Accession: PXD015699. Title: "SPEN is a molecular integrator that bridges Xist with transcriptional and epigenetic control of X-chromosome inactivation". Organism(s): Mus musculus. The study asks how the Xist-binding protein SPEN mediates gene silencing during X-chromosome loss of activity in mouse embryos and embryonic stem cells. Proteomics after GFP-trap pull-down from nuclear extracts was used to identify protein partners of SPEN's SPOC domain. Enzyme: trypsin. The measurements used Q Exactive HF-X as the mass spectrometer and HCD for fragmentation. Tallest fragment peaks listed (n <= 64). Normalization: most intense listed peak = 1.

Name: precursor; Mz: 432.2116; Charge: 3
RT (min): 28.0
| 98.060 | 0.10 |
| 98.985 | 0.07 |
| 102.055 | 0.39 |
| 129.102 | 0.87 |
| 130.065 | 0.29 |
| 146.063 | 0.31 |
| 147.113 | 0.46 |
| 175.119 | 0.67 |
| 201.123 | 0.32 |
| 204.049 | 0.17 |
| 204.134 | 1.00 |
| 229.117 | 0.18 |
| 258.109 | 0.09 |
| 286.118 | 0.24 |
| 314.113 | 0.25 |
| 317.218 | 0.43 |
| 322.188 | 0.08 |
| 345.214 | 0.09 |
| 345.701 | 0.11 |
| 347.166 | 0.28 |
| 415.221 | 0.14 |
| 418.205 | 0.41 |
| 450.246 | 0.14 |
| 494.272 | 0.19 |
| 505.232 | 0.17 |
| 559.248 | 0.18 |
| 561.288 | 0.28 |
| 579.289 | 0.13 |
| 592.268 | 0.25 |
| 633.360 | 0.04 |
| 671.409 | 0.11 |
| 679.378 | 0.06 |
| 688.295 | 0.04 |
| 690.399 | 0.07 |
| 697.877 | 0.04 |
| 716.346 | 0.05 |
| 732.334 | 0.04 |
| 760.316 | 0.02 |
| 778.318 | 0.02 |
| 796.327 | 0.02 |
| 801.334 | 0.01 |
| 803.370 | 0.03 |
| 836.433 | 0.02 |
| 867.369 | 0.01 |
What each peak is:
  175.12 y1 +R
  322.19 y2 +F
  450.25 y3 +Q
  579.29 y4 +E
  836.43 y6 +EK
  561.29 y8 2+ +ER
  716.35 b5
  146.06 a1
  102.06 imm E
Top candidate: (ac)-MEREKEQFR
ID confidence: confident
Formula: C54H87N17O18S
Error: -0.5 ppm
Explained intensity: 23%
Measured neutral mass: 1293.613 Da